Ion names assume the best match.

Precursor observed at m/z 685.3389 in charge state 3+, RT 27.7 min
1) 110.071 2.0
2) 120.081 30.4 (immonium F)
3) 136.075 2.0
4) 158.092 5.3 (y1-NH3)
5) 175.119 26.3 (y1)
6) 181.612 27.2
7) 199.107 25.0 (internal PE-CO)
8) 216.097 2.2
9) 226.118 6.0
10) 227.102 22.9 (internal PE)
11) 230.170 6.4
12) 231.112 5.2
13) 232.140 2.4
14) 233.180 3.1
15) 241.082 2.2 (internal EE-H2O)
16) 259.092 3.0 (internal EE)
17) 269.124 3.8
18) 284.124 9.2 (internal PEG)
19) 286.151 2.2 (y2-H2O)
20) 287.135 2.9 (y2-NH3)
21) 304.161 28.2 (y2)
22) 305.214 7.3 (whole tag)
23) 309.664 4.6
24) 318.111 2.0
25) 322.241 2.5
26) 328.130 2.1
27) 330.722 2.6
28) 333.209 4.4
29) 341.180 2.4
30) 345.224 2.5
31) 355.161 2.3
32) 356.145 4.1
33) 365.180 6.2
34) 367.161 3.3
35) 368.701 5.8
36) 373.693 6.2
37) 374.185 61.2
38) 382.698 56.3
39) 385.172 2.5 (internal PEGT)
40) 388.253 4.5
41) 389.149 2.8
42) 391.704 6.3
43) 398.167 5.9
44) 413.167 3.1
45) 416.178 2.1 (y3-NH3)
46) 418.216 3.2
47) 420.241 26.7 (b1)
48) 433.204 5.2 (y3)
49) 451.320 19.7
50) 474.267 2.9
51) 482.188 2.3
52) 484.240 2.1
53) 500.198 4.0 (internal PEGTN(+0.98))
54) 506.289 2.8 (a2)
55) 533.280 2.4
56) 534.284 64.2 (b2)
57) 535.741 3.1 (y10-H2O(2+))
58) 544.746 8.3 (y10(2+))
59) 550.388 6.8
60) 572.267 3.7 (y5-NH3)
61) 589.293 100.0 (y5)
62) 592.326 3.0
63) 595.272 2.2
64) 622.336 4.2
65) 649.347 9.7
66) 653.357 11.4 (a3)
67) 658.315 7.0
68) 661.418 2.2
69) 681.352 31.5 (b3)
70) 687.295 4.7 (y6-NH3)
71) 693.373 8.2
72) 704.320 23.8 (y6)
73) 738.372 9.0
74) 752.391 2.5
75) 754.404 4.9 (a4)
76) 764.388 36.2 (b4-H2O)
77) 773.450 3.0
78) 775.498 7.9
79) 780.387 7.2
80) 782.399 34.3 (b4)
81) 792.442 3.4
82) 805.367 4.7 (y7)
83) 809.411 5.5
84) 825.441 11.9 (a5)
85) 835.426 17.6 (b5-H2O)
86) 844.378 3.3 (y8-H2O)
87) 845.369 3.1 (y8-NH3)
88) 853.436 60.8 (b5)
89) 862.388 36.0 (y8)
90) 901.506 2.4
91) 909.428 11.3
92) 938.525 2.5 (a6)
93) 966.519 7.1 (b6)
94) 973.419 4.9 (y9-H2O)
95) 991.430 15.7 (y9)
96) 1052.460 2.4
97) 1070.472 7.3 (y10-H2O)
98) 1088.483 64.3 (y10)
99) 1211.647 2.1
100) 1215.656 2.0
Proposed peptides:
#1 (+304.21)-DNFTAIPEGTN(+0.98)GVEER (confidence 0.99)
Modified residues: a TMTpro tag on the N-terminus and deamidation on N11
Elemental formula: C81[13C]7H137N21[15N]2O33
Share of listed intensity explained: 67%
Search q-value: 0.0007
Protein: Dihydropyrimidinase-related protein 3 (DPYSL3, Q14195)
Neutral mass: 2052.995 Da

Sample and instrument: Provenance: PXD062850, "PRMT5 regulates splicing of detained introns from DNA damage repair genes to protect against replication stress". Organism(s): Homo sapiens. Sample conditions: material: Merkel cell carcinoma cells. The peptides come from proteins digested with trypsin. Recorded with HCD fragmentation (instrument: Orbitrap Eclipse).